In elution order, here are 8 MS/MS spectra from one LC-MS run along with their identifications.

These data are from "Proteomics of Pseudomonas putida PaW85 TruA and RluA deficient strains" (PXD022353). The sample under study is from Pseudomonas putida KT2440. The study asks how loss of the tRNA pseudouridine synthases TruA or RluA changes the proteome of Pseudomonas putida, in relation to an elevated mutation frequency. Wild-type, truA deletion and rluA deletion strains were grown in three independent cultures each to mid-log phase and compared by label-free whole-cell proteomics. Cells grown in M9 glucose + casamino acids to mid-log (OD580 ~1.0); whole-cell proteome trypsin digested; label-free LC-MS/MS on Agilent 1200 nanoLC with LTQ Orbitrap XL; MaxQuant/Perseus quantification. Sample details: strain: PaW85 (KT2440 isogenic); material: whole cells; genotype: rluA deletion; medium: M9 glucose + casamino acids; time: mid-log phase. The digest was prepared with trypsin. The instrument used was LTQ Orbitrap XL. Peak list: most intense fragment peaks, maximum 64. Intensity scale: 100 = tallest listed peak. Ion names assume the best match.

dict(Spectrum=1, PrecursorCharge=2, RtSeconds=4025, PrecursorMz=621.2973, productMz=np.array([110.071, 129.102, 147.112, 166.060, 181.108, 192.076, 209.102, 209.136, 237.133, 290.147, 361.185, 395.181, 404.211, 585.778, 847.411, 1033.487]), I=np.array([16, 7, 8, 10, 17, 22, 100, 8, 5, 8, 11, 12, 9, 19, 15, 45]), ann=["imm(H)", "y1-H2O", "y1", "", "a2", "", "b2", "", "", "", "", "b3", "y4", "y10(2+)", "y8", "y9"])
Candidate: AHWNSLEGAEK
Estimated probability: 99%
Mods: none | Calculated mass: 1240.5836 Da | Share of listed intensity explained: 80%

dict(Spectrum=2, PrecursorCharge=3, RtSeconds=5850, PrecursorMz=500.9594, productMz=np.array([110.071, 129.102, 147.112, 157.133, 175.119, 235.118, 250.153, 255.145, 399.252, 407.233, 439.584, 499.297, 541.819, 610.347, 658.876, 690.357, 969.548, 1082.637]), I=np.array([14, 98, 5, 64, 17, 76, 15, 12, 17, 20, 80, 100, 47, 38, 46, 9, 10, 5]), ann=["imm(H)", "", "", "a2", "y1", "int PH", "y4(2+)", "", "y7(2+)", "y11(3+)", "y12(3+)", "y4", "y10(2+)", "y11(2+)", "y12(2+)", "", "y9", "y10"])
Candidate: ALPHIGDGLKPVQR
Estimated probability: 99%
Mods: none | Calculated mass: 1499.8572 Da | Share of listed intensity explained: 82%

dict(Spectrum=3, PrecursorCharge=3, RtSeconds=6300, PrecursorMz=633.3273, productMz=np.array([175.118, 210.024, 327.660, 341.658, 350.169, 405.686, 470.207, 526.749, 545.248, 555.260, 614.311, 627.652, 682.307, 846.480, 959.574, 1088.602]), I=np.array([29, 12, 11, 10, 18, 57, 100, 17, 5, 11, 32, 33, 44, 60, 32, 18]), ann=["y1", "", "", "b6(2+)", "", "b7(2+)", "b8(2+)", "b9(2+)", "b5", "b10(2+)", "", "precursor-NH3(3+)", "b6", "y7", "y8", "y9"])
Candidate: GREMAHQELGMELLKR
Estimated probability: 90%
Mods: none | Calculated mass: 1896.9662 Da | Share of listed intensity explained: 85%

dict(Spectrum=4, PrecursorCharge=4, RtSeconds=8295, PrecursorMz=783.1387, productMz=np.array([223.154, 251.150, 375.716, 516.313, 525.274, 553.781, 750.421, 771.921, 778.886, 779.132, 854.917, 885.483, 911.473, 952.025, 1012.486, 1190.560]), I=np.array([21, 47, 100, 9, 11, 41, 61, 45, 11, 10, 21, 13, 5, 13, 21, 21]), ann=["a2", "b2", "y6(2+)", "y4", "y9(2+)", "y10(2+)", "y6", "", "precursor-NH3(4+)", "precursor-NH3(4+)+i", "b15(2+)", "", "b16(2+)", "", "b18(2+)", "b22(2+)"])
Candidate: HLNVFEGEQVNRGEVISDGPSDPHDILR
Estimated probability: 90%
Mods: none | Calculated mass: 3128.5275 Da | Share of listed intensity explained: 84%

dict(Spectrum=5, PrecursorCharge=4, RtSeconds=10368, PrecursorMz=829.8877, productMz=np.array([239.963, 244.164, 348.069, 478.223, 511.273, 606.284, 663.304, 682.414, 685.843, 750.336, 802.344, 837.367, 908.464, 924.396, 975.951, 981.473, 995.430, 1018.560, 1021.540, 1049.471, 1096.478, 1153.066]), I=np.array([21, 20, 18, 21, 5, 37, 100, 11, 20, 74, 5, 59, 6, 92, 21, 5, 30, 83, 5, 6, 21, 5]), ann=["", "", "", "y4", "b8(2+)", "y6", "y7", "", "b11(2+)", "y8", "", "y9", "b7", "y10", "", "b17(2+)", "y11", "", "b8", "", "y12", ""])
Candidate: HKDWIEVLGYEYGATQATSATASSSGGASSER
Estimated probability: 90%
Mods: none | Calculated mass: 3315.5280 Da | Share of listed intensity explained: 71%

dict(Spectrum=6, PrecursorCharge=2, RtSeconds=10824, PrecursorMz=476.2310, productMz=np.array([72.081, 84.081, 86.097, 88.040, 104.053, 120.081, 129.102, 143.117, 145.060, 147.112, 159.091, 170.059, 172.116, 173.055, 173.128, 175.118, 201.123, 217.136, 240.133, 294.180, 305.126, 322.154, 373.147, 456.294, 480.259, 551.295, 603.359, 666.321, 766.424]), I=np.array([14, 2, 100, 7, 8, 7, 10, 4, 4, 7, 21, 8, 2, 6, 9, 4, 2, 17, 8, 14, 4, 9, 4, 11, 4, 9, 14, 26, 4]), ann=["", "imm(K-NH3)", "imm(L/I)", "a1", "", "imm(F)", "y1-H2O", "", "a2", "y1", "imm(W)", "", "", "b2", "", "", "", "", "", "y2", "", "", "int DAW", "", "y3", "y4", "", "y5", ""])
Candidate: DGLDAWFK
Estimated probability: 99%
Mods: none | Calculated mass: 950.4498 Da | Share of listed intensity explained: 65%

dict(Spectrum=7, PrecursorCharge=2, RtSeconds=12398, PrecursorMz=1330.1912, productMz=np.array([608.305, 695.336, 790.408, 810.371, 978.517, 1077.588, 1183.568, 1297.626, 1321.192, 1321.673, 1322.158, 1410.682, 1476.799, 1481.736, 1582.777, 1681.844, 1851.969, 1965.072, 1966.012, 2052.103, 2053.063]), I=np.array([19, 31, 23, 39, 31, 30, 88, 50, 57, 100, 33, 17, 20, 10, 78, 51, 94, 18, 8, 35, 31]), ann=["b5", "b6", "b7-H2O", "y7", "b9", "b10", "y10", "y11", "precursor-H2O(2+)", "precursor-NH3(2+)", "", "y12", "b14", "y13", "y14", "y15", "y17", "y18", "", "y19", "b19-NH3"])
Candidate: ELVEHSIGLVTALNPYIGYENATR
Estimated probability: 90%
Mods: none | Calculated mass: 2658.3653 Da | Share of listed intensity explained: 95%

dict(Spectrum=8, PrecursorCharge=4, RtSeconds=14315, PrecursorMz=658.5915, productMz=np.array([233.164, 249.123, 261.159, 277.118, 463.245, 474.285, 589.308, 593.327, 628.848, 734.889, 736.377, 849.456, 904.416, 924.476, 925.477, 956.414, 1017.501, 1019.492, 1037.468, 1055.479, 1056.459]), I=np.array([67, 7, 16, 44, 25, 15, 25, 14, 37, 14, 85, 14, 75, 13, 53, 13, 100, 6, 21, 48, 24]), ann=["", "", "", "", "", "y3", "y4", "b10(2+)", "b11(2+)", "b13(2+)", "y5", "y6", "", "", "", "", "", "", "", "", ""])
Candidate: KSDTLREIIEAPDADQLFDWLR
Estimated probability: 90%
Mods: none | Calculated mass: 2630.3340 Da | Share of listed intensity explained: 29%